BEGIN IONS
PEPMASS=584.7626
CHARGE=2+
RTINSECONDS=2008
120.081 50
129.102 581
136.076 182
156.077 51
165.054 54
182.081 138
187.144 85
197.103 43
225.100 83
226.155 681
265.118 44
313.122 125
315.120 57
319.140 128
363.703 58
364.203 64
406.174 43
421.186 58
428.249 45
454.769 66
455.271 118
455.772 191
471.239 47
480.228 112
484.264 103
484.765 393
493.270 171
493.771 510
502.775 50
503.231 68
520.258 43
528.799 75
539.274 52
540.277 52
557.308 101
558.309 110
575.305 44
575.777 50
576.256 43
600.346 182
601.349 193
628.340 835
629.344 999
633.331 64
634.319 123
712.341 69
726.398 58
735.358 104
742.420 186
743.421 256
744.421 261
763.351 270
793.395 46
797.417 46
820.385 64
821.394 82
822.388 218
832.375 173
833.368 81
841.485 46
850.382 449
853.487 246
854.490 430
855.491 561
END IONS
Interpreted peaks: 850.382 is b6, 763.351 is b5, 822.388 is a6, 136.076 is immonium Y, 832.375 is b6-H2O, 182.081 is y1, 319.140 is y2, 735.358 is a5, 833.368 is b6-NH3, 471.239 is b3, 406.174 is y3, 576.256 is p-NH3++
First choice: RQWYESHY
Certainty: 99%
Alternative assignments: none found
Theoretical neutral mass: 1167.5098 Da | Precursor error: +0.8 ppm | Share of listed intensity explained: 17% | Bond coverage: 4 of 7 | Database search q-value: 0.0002 | Protein's organism: Homo sapiens | Precursor neutral mass: 1167.511 Da

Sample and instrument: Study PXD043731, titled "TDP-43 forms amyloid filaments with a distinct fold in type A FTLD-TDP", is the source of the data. The biological material was derived from Homo sapiens. Protein cleavage by chymotrypsin. The peptide ions were fragmented by HCD; the mass spectrometer was Orbitrap Eclipse.